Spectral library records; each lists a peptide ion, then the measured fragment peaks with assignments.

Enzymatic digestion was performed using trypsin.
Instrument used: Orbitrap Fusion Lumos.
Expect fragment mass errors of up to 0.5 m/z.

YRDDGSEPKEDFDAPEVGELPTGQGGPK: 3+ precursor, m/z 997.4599
[226.25 36] [y2-H2O]
[227.14 75]
[326.32 48]
[358.30 75] [y4]
[470.33 32]
[486.36 27] [y5]
[512.30 55]
[543.36 79] [y6]
[550.31 168] [b4]
[580.53 57]
[589.54 98] [b10^2+]
[597.43 33]
[607.36 40] [b5]
[617.42 46]
[625.34 65]
[638.04 52]
[644.38 58] [y7]
[647.06 167] [b11^2+]
[674.48 36]
[683.64 145] [y14^2+]
[694.41 88] [b6]
[696.48 31]
[706.51 107]
[711.50 33]
[714.32 35]
[720.34 92] [b12^2+]
[723.45 68]
[724.42 27]
[732.44 70]
[741.50 866] [y8]
[768.81 31]
[769.55 61]
[778.10 253] [b13^2+]
[782.30 31]
[785.38 32]
[790.64 45]
[795.47 192] [y23^3+ or a7]
[799.64 93]
[803.46 176]
[804.55 44]
[805.44 84] [b7-H2O]
[813.62 159] [b14^2+]
[823.45 905] [b7]
[827.06 36]
[837.59 29] [y9-NH3]
[854.53 274] [y9]
[862.58 34]
[891.51 30]
[904.54 36]
[912.61 61]
[918.15 44]
[920.41 81] [b8]
[926.72 177] [b16^2+]
[937.46 172] [y27-H2O^3+ or y27-NH3^3+]
[940.57 31]
[957.81 67]
[961.72 71]
[962.66 28]
[966.65 42]
[975.93 47] [b17^2+]
[976.66 84]
[983.59 137] [y10]
[991.67 76]
[1004.69 57] [b18^2+]
[1008.63 31]
[1022.62 48] [y11-H2O]
[1029.52 46]
[1040.58 762] [y11]
[1048.53 109] [b9]
[1059.66 31]
[1069.19 130] [b19^2+]
[1084.89 91] [y21^2+]
[1102.66 32]
[1111.85 31]
[1116.64 33]
[1121.58 44] [y12-H2O]
[1125.76 91] [b20^2+]
[1128.58 45]
[1139.69 340] [y12]
[1177.57 64] [b10]
[1221.44 29]
[1234.59 28]
[1250.71 55] [y13-H2O]
[1268.70 165] [y13]
[1274.63 36] [b11-H2O]
[1292.59 138] [b11]
[1329.73 33]
[1347.72 78] [y14-H2O]
[1365.76 999] [y14]
[1427.76 30]
[1436.79 242] [y15]
[1439.69 50] [b12]
[1536.68 61] [b13-H2O]
[1554.67 396] [b13]
[1580.80 30]
[1597.73 110] [a14]
[1607.76 67] [b14-H2O]
[1625.68 392] [b14]
[1698.93 59] [y17]
[1813.93 48] [y18]
Confidence: 99%

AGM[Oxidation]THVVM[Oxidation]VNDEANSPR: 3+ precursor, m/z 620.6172
[272.19 103] [y2]
[356.63 104]
[359.19 172] [y3 or b4-H2O]
[373.31 175]
[395.43 109]
[398.27 276]
[430.34 535] [b8^2+]
[433.88 143]
[455.51 96]
[465.77 217]
[473.34 454] [y4]
[482.36 121]
[486.43 122]
[498.22 107]
[509.23 105]
[514.54 275]
[516.15 156]
[519.92 102]
[522.65 123]
[528.18 173]
[529.44 119]
[532.87 93]
[535.55 160]
[537.47 115]
[542.41 106]
[544.33 803] [y5]
[547.57 167]
[554.00 228]
[559.55 180]
[562.42 251]
[567.48 265]
[568.59 125]
[571.83 241]
[574.59 126]
[575.79 151]
[577.12 297]
[577.79 428]
[580.54 732]
[583.55 107]
[585.44 461]
[587.58 171]
[589.51 233]
[590.49 127]
[593.49 283]
[594.38 208]
[595.21 148]
[598.32 321]
[599.34 186]
[600.46 452]
[603.04 226]
[606.24 213]
[608.90 207]
[611.58 566]
[614.90 999] [parent-H2O^3+]
[637.10 104]
[647.40 145]
[650.43 132]
[655.10 104]
[656.41 135] [y6-NH3]
[659.39 106]
[673.40 688] [y6]
[678.38 112]
[682.40 96]
[700.67 115]
[712.37 457] [b7]
[745.24 103]
[746.55 168]
[750.22 95]
[759.99 130]
[768.69 173]
[770.49 152]
[779.47 246]
[784.61 126]
[788.43 929] [y7]
[789.28 228] [y7 iso1]
[795.45 199]
[798.38 108]
[801.48 165]
[810.59 475]
[816.44 104]
[822.68 163]
[824.57 93]
[830.59 160]
[835.65 139]
[859.45 796] [b8]
[865.70 115]
[868.42 123]
[874.72 227]
[880.45 112]
[885.48 235]
[894.53 107]
[902.47 682] [y8]
[913.42 216]
[958.58 250] [b9]
[964.45 146]
[973.49 116]
[984.54 131]
[1001.52 185] [y9]
[1006.57 97]
[1072.58 129] [b10]
Confidence: 98%

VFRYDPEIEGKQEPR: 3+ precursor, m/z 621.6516
[186.23 39]
[213.20 39]
[272.16 382] [y2]
[327.17 43]
[329.41 51]
[341.08 51]
[357.85 189] [y6^2+]
[401.32 41] [y3]
[413.39 130] [y7-H2O^2+]
[422.40 83] [y7^2+]
[427.94 39]
[440.37 129]
[443.25 58]
[454.40 127] [b7^2+]
[478.99 209] [y8^2+]
[484.13 60]
[510.80 71] [b8^2+]
[512.33 53]
[529.31 302] [y4]
[533.48 60]
[544.41 56]
[548.44 39]
[554.08 43]
[556.28 48]
[564.34 41]
[566.28 51]
[572.47 63]
[581.64 54]
[582.45 104]
[583.35 53]
[585.79 43]
[591.98 419] [y10^2+]
[594.58 42]
[595.83 49]
[603.36 41]
[604.50 73]
[610.35 116]
[613.19 119]
[613.87 201]
[616.04 250] [parent-H2O^3+]
[631.47 38]
[645.41 50]
[657.40 126] [y5]
[659.52 93]
[663.47 53]
[670.21 46]
[673.42 68]
[681.35 702] [b5]
[682.25 61] [b5 iso1]
[685.32 40]
[697.52 39]
[700.59 47]
[702.46 40]
[714.40 607] [y6]
[718.95 59]
[723.11 105] [b12-H2O^2+]
[728.41 45]
[731.71 116] [b12^2+]
[732.56 56]
[738.32 108]
[743.43 199]
[758.45 65]
[772.51 39]
[778.45 84] [b6]
[782.83 63]
[787.83 47]
[791.17 134]
[796.56 436] [b13^2+]
[800.78 80]
[804.39 87]
[808.21 69]
[815.52 144]
[825.47 108] [y7-H2O]
[843.48 637] [y7]
[853.50 80]
[866.31 56]
[873.41 71]
[879.50 94]
[882.66 41] [y14^2+]
[883.46 60]
[890.41 42] [b7-NH3]
[902.30 43]
[907.47 999] [b7]
[911.50 59]
[916.54 67]
[922.55 42]
[930.56 44]
[956.50 217] [y8]
[967.52 111]
[972.64 40]
[992.63 57]
[1013.51 39]
[1020.54 316] [b8]
[1030.66 103]
[1085.64 37] [y9]
[1145.58 122]
[1149.63 323] [b9]
[1206.64 186] [b10]
[1223.67 47]
[1334.75 54] [b11]
Confidence: 99%